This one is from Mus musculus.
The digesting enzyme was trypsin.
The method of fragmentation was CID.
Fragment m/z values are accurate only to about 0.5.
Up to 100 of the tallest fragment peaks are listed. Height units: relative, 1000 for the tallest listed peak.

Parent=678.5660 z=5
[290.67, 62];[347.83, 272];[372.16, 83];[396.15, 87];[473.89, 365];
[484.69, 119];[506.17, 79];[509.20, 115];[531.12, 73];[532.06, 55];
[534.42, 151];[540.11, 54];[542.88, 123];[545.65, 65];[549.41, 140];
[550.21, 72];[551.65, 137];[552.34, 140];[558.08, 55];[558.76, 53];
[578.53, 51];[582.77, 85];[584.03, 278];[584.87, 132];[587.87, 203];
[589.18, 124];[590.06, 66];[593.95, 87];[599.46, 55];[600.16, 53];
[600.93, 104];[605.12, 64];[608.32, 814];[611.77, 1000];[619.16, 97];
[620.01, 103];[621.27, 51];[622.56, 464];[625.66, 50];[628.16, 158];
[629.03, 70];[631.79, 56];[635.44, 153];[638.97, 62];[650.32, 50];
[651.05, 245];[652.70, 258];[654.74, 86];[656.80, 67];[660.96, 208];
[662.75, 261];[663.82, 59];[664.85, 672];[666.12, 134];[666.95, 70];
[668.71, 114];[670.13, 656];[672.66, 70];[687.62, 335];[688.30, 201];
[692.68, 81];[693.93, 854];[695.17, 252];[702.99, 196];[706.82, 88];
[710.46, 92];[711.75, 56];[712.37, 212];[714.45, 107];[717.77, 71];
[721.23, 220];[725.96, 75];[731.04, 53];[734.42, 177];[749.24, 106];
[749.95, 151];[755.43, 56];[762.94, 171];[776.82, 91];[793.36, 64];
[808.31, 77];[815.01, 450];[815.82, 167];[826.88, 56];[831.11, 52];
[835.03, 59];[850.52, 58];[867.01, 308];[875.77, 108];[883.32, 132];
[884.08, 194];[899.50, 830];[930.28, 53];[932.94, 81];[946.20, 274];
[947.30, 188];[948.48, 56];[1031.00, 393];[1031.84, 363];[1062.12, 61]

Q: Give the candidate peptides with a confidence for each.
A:
* (+229.16)-AAHANPPTLLLPVVHMLEGHDPDDLAFLR	very strong

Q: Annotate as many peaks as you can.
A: 899.50 is y24+++, 608.32 is b10++, 664.85 is b11++, 622.56 is y16+++, 815.01 is y14++, 1031.00 is y18++, 473.89 is y8++, 867.01 is y23+++, 347.83 is b5++, 734.42 is y6, 883.32 is y15++, 509.20 is b3, 372.16 is b2, 932.94 is y16++, 506.17 is y4